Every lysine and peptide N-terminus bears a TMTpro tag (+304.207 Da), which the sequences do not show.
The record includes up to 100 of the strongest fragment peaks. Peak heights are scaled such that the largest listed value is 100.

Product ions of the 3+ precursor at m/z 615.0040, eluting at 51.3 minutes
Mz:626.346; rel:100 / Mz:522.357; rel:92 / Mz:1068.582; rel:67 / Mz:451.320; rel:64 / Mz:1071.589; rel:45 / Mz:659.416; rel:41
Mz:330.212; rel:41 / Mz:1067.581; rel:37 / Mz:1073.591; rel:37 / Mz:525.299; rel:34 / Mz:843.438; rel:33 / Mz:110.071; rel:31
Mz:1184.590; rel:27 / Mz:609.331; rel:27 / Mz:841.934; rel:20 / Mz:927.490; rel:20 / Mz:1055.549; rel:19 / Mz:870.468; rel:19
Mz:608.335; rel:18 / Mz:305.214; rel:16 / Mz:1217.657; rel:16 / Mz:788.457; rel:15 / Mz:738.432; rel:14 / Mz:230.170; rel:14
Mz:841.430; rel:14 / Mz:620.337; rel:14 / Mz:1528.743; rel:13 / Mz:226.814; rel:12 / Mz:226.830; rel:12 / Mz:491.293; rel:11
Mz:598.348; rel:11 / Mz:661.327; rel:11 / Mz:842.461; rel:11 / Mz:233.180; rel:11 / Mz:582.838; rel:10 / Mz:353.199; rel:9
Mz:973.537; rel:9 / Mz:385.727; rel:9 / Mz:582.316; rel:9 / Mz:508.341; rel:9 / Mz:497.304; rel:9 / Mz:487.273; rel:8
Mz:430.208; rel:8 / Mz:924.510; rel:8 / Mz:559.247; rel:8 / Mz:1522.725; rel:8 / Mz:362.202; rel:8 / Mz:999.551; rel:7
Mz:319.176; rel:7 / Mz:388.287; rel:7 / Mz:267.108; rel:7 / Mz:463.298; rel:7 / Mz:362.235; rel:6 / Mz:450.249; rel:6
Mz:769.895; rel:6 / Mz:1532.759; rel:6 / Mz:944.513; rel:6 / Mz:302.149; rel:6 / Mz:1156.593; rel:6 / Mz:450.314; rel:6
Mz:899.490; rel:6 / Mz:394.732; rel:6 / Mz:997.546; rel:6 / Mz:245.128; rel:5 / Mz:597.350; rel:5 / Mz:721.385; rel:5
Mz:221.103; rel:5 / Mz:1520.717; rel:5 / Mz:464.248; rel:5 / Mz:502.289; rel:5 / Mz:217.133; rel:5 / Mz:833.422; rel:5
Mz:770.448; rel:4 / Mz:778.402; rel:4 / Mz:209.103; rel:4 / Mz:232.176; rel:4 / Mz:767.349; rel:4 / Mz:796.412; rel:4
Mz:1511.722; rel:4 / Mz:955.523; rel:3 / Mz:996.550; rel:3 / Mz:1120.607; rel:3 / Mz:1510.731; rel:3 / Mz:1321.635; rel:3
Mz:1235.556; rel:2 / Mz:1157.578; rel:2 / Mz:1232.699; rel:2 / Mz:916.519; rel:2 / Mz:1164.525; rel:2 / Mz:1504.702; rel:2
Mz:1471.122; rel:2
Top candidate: GYTPFGQEHAK (confidence 99%)
Calculated monoisotopic mass: 1841.9921 Da | Matched intensity: 56% | Backbone bonds with an ion: 10 of 10 | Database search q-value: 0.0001 | Protein: 2-oxoglutarate-dependent ethylene/succinate-forming enzyme (Bd0452, Q6MQL3) | Position in protein: 94-104 | Neutral mass: 1841.990 Da
Peak identities: H immonium = 110.071; int HA = 209.103; int PF-CO = 217.133; int PF = 245.128; int EH = 267.108; int PFG = 302.149; intact tag = 305.214; y3^2 = 330.212; b1 = 362.235; y4-H2O^2 = 385.727; y4^2 = 394.732; int PFGQ = 430.208; y5-NH3^2 = 450.249; y1 = 451.320; y6^2 = 487.273; a2 = 497.304; y2 = 522.357; b2 = 525.299; int PFGQE = 559.247; a3 = 598.348; b3-H2O = 608.335; y8^2 = 609.331; b3 = 626.346; y3 = 659.416; b9^2 = 661.327; y4-H2O = 770.448; y4 = 788.457; b5 = 870.468; y5-NH3 = 899.490; y5 = 916.519; b6 = 927.490; y6-H2O = 955.523; y6 = 973.537; b7 = 1055.549; y7 = 1120.607; a8 = 1156.593; b8 = 1184.590; y8 = 1217.657

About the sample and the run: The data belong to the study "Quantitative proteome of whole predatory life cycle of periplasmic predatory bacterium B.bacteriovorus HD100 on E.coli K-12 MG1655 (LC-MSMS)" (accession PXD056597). The material is from Bdellovibrio bacteriovorus HD100. Sample details: strain: HD100 and K-12 MG1655; material: cell pellet; genotype: wild type; medium: Ca/HEPES buffer. Proteins were cut into peptides with trypsin. Instrument: Orbitrap Fusion Lumos.